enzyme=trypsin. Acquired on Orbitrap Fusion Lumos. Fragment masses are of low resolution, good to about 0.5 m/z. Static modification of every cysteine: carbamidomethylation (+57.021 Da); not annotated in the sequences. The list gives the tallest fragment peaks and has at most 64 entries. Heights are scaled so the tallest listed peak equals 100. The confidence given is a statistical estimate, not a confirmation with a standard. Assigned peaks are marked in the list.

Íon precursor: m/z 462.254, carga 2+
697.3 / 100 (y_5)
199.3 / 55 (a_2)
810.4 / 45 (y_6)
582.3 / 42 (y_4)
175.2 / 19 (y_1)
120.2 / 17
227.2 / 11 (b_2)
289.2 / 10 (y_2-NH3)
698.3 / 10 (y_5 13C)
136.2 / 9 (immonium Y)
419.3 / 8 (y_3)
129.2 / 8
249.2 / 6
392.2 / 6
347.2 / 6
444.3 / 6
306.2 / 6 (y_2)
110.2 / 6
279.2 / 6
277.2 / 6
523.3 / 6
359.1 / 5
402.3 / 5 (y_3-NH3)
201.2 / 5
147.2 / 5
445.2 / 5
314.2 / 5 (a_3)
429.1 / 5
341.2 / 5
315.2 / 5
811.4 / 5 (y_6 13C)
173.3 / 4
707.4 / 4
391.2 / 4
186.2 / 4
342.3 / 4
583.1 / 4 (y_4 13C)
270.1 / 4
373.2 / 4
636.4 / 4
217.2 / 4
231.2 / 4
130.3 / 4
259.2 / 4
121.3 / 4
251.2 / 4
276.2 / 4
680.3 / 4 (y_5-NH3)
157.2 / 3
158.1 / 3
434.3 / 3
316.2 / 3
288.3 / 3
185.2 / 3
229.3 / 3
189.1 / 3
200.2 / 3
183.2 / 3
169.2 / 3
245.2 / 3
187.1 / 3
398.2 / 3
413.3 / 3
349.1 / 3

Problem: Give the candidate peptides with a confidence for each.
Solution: ILDYLMR
Reliability: very high
Next best: none found

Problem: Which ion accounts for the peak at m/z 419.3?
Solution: At m/z 419.3: y_3, corresponding to the last 3 residues (LMR), charge 1+.

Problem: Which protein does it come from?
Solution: Uncharacterized protein (SPN3US_0224, G5DEW7), residues 127 to 133.

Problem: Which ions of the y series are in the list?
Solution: y1, y2, y3, y4, y5 and y6.